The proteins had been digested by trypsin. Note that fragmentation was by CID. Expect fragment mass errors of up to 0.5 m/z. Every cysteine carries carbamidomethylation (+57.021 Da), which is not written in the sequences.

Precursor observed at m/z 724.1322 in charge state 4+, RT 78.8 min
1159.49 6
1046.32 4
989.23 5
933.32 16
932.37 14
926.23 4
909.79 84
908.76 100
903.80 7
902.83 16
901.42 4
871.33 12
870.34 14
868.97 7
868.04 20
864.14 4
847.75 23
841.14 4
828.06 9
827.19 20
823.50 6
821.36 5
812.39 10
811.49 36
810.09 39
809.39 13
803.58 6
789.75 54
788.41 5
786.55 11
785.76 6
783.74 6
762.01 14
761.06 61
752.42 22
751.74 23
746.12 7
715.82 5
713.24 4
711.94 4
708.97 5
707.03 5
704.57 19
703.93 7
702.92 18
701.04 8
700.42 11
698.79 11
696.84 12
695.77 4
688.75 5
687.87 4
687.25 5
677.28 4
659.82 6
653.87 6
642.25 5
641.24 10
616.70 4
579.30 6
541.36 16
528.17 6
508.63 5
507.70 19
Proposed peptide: VADELLFEELLTPEGAHIRQELNTR, 99%
Modifications: none; Precursor error: +0.5 ppm; Share of listed intensity explained: 46%; Backbone bonds with an ion: 11 of 24; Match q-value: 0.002; Precursor neutral mass: 2892.500 Da; Order not fixed by the main ion series: E8-L10, P13-H17, I18-R25
What each peak is:
ion	m/z
y23+++	908.76
y13++	761.06
y20+++	789.75
y14++	811.49
y21+++	827.19
y15++	868.04
y13+++	507.70
y18+++	702.92
b17++	933.32
y14+++	541.36
y22+++	870.34
y24+++	932.37
b6	641.24
b5	528.17
b10	1159.49
b7	788.41
b6 M+1	642.25